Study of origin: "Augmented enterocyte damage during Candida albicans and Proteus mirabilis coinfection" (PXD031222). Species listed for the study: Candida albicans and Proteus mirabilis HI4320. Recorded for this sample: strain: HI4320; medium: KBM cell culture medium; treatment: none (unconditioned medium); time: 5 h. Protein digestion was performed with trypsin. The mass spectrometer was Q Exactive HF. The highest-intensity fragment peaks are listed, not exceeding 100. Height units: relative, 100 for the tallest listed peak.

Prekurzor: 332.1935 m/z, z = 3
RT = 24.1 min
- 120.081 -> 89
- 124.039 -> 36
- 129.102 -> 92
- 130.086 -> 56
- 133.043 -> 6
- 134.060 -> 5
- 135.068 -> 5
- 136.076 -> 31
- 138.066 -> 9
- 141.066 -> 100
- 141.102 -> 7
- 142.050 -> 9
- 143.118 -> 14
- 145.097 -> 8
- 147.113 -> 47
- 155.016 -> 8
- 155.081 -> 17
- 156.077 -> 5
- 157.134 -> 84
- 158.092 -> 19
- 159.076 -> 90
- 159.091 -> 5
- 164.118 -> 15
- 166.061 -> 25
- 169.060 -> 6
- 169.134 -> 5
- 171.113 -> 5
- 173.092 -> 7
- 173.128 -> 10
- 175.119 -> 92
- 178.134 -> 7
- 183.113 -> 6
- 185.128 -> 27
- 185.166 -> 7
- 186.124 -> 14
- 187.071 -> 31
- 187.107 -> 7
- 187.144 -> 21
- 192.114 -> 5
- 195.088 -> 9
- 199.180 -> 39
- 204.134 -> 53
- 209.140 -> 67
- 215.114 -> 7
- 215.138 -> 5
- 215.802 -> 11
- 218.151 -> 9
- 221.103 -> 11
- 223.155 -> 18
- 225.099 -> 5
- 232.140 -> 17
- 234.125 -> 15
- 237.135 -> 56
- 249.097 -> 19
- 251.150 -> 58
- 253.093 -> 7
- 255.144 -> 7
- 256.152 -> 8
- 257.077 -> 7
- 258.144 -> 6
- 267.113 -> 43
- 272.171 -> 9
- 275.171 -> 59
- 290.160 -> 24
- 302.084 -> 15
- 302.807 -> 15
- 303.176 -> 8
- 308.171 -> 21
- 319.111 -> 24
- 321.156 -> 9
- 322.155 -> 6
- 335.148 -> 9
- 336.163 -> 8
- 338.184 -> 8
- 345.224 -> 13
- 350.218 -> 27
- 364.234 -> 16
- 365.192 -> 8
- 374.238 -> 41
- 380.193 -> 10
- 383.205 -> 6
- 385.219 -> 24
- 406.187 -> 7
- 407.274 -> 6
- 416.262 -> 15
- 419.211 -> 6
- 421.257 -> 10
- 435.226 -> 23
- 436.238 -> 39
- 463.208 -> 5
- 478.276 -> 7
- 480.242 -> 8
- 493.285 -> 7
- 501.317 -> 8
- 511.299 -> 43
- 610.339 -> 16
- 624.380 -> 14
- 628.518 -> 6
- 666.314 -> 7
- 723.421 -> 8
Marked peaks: 129.102 -> y1-H2O+; 159.076 -> a2+; 275.171 -> y3+; 130.086 -> y1-NH3+; 204.134 -> y2+; 147.113 -> y1+; 511.299 -> y5+; 374.238 -> y4+; 187.071 -> b2+; 350.218 -> int(IHV); 308.171 -> int(HVA); 364.234 -> int(LIH); 186.124 -> y2-H2O+; 624.380 -> y6+; 421.257 -> int(IHVA); 256.152 -> y5++; 365.192 -> int(HVAG); 187.107 -> y2-NH3+; 258.144 -> y3-NH3+; 169.060 -> b2-H2O+
Putative peptide: GEALIHVAGK (confident, 99%)
PTMs: none | Calculated mass: 993.5607 Da | Error: -2.1 ppm | Matched intensity: 31% | Bonds covered: 7 of 9 | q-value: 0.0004 | Source protein: Recombination-associated protein RdgC (rdgC, B4F2X9) | Order not shown by the fragments: G1-E2, A3-L4